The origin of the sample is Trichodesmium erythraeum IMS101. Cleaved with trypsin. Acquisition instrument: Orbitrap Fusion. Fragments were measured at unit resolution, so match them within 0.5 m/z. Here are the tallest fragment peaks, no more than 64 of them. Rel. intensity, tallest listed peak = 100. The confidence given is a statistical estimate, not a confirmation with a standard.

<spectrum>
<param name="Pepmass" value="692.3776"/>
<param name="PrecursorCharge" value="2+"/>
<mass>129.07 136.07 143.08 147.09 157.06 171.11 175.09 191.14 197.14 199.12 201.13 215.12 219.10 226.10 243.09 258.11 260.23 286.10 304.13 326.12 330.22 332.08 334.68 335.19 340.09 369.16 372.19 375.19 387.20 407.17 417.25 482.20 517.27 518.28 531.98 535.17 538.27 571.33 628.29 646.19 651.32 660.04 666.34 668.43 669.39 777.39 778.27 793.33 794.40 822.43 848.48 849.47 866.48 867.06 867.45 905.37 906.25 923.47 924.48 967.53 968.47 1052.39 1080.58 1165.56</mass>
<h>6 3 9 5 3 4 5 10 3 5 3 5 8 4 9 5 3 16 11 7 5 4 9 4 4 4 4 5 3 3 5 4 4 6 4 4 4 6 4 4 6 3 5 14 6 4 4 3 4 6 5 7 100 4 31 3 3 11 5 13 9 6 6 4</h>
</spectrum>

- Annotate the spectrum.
  a2 at 147.09; b3-H2O at 286.10; b3 at 304.13; y6++ at 334.68; b4 at 417.25; b5 at 518.28; y5 at 571.33; y6-NH3 at 651.32; y6 at 668.43; y6 iso1 at 669.39; y8-H2O at 848.48; y8-NH3 at 849.47; y8 at 866.48; y9 at 967.53; y9 iso1 at 968.47; y10 at 1080.58

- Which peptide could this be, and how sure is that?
  SSELTPTPPLVSR [near certain, 99%]

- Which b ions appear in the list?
  b3, b4 and b5.